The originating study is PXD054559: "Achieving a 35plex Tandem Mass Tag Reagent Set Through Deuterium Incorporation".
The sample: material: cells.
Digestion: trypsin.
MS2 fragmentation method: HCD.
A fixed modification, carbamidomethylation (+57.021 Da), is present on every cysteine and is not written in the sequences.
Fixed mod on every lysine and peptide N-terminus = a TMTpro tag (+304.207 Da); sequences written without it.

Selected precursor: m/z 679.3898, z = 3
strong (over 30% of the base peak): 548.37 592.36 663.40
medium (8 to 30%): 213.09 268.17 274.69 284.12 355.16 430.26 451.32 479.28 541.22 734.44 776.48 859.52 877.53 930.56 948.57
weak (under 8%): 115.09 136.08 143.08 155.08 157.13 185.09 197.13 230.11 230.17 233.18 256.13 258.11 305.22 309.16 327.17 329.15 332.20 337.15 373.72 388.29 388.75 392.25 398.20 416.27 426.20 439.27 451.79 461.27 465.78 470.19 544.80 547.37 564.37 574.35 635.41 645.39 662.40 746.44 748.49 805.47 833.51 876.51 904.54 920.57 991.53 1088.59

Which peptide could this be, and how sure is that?
* SSIALTAPDAAADPK | 0.99

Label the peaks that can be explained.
[(115.09, "internal AA-CO"), (143.08, "internal AA"), (185.09, "internal PD-CO"), (213.09, "internal PD"), (258.11, "internal DAA"), (274.69, "y2++"), (284.12, "internal APD"), (305.22, "cleaved tag"), (329.15, "internal DAAA"), (332.20, "y3++"), (355.16, "internal APDA"), (392.25, "b1"), (426.20, "internal PDAAA"), (451.32, "y1"), (461.27, "b2-H2O"), (479.28, "b2"), (541.22, "internal PDAAAD"), (544.80, "y8++"), (548.37, "y2"), (564.37, "a3"), (574.35, "b3-H2O"), (592.36, "b3"), (635.41, "a4"), (645.39, "b4-H2O"), (663.40, "b4"), (734.44, "y4"), (748.49, "a5"), (776.48, "b5"), (805.47, "y5"), (859.52, "b6-H2O"), (876.51, "y6"), (877.53, "b6"), (920.57, "a7"), (930.56, "b7-H2O"), (948.57, "b7"), (991.53, "y7"), (1088.59, "y8")]

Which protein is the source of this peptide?
AT-rich interactive domain-containing protein 1B (ARID1B, Q8NFD5), residues 1831 to 1845.

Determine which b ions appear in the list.
b1, b2, b3, b4, b5, b6 and b7.

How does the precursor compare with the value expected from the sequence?
m/z calculated: 679.3888. Resulting error: +1.4 ppm.